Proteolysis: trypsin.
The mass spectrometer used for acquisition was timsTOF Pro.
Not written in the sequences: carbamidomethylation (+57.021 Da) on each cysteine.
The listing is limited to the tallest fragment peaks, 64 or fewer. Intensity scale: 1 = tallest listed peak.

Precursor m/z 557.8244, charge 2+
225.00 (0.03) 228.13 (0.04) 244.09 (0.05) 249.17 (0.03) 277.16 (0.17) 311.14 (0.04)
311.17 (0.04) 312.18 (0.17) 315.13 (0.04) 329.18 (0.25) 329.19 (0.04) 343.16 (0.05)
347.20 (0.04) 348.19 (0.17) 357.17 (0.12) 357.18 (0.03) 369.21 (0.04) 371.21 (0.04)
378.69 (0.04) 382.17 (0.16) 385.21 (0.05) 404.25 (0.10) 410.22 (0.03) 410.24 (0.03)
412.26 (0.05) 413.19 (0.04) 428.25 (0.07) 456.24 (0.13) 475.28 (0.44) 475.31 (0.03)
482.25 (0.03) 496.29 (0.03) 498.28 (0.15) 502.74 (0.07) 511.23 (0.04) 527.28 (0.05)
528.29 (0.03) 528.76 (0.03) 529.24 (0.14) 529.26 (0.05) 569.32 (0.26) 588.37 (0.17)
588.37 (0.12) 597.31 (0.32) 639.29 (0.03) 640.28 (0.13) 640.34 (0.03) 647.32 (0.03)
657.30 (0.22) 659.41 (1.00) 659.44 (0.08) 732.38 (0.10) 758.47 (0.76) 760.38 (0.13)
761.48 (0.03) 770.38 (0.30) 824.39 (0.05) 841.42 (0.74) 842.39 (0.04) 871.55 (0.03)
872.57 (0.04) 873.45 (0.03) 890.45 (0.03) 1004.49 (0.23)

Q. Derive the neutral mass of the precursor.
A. M = (m/z − 1.00728) × 2 = 1113.634 Da.

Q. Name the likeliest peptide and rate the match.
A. AGDIVAIAGLSK - 0.99

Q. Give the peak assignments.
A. y4 (404.25); y5 +A (475.28); y6 +I (588.37); y7 +A (659.41); y8 +V (758.47); y9 +I (871.55); b3 +AGD (244.09); b4 +I (357.17); b5 +V (456.24); b6 +A (527.28); a4 (329.18); a5 (428.25)